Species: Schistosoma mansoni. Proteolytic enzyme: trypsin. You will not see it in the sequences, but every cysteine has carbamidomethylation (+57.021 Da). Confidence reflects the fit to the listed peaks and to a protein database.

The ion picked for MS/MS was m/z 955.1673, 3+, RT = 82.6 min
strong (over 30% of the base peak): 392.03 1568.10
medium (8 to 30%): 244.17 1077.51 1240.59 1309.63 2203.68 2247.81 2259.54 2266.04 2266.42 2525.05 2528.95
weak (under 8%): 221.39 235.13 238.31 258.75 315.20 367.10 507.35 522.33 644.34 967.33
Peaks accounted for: 244.17 = y2; 315.20 = y3; 644.34 = b5; 1077.51 = y9; 1240.59 = y10
Rank 1: KTDLWLGIDALGLNIYEYDNQLAPK
Confidence: 60%
Other possibilities: none in contention